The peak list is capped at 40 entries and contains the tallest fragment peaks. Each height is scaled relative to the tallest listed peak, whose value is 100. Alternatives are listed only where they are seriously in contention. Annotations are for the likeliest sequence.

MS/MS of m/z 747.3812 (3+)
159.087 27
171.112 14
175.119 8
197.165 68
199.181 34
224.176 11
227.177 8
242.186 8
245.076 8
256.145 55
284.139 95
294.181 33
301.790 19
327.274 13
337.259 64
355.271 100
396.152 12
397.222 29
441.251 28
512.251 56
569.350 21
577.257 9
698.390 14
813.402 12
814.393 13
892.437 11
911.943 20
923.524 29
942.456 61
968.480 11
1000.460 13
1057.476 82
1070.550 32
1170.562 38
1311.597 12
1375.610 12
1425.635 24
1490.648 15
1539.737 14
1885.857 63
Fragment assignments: 294.181 y2, 441.251 y3, 569.350 y4, 698.390 y5, 813.402 y6, 942.456 y7, 1057.476 y8, 1170.562 y9, 1885.857 y15, 242.186 b2, 355.271 b3, 923.524 b8, 1070.550 b9, 224.176 b2-H2O, 337.259 b3-H2O, 327.274 a3, 199.181 internal LL-CO, 227.177 internal LL, 245.076 internal DE, 256.145 internal PW-CO, 284.139 internal PW, 397.222 internal LPW, 512.251 internal PWLD
Plausible peptides:
* KLLPWLDGM(+15.99)LDEDEKFFK 99%
Modifications: oxidation on M9
Chemical formula: C105H158N22O30S
Calculated monoisotopic mass: 2239.1235 Da
Matched intensity: 75%
Protein match: Fructose-bisphosphate aldolase (SMACR_08213, A0A8S8ZDL3)
Residues: 117-134
Measured neutral mass: 2239.122 Da

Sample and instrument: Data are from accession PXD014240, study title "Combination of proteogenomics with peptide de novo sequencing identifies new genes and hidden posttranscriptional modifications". The sample was sourced from Sordaria macrospora. Experimental condition: strain: R19027 (wild type); genotype: wild type; genome: PRJNA391581; material: mycelium; time: 7 days; medium: BMM liquid medium; method: trypsin digestion, pH 8. Proteins were cut into peptides with trypsin.